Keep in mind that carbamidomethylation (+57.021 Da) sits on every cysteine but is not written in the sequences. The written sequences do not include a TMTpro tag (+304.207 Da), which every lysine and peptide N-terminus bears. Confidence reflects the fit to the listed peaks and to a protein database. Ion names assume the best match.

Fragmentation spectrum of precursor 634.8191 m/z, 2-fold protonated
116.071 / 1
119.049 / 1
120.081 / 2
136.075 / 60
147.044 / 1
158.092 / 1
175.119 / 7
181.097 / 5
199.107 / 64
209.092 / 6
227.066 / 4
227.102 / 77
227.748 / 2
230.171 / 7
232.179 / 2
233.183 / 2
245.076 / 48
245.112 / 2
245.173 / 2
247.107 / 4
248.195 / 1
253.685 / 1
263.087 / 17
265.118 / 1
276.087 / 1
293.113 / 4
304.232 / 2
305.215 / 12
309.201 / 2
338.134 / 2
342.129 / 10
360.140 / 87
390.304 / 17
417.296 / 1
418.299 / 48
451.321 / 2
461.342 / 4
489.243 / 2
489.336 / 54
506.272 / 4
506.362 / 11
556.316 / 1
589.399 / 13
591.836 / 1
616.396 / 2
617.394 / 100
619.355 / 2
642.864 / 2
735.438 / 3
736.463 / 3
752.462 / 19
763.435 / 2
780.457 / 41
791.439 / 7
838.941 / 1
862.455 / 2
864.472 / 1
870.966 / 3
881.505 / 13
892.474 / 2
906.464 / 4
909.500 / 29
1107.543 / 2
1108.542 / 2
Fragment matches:
mz,ion
263.087,y2 +ED
360.140,y3 +P
418.299,b1 +L
489.336,b2 +A
617.394,b3 +Q
780.457,b4 +Y
909.500,b5 +E
245.076,y2-H2O
342.129,y3-H2O
763.435,b4-NH3
892.474,b5-NH3
390.304,a1
461.342,a2
589.399,a3
752.462,a4
881.505,a5
199.107,internal-EP-CO
209.092,internal-EP-H2O
227.102,internal-EP
265.118,internal-YE-CO
293.113,internal-YE
136.075,imm. Y
305.215,cleaved tag
Best candidate: LAQYEPED, 0.98
Modified residues: only the fixed ones; Elemental formula: C50[13C]7H86N10[15N]2O20; Error: -1.6 ppm; Intensity explained: 87%; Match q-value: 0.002; Stretches of unproven order: E7-D8

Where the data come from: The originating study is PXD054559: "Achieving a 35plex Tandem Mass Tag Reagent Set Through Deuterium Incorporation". The biological material was derived from Homo sapiens. Proteins were proteolysed with trypsin. Dissociation method: HCD.